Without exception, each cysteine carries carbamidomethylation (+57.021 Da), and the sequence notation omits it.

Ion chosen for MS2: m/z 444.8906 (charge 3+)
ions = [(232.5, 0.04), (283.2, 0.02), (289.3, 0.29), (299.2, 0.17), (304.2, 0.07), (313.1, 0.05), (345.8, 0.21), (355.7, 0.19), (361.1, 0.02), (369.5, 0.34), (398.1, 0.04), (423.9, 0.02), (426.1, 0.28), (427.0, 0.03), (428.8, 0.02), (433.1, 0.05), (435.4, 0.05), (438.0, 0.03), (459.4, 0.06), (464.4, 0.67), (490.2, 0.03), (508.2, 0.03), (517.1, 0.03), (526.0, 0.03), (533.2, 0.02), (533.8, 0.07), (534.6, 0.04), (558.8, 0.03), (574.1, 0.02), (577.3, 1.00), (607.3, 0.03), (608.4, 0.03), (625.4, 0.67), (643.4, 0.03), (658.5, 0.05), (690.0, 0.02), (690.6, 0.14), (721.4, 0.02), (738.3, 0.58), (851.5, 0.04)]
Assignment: EGNDKVILCER - 99%
Calculated mass: 1331.6503 Da
Mass error: -0.3 ppm
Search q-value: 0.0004
From protein: 3-deoxy-7-phosphoheptulonate synthase (aroF, A0A1F2PIE3)
Species: Acetobacterium wieringae
Neutral mass: 1331.650 Da
Residues whose order the peaks leave open: E1-G2, K5-V6, E10-R11
Marked peaks: 577.3 (y4), 464.4 (y3), 625.4 (b6-H2O), 289.3 (y4 2+), 345.8 (y5 2+), 690.6 (y5), 304.2 (y2), 459.4 (y7 2+), 435.4 (b8 2+), 643.4 (b6), 517.1 (y8 2+), 574.1 (y9 2+)

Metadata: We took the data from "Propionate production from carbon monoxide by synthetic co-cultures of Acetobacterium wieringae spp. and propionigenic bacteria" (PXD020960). Species listed for the study: Acetobacterium wieringae and Anaerotignum neopropionicum DSM 3847. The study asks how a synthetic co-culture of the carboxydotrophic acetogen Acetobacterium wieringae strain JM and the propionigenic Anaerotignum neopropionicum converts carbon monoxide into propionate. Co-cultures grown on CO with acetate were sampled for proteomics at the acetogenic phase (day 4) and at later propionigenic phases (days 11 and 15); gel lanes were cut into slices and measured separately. Sample details: strain: Acetobacterium wieringae strain JM + Anaerotignum neopropionicum DSM 3847; material: cell pellet; treatment: carbon monoxide with 20 mM acetate; medium: basal medium with 1 mM formate, 0.1 g/L yeast extract, 20 mM acetate, CO/N2/CO2 (50:30:20) headspace; time: day 4; extract: SDS lysate, in-gel trypsin digest; fraction: gel slice 2. The protein sample was treated with trypsin for digestion. The instrument in this experiment was LTQ Orbitrap; ions were fragmented by CID. Low-resolution MS/MS; allow 0.5 m/z on fragment masses.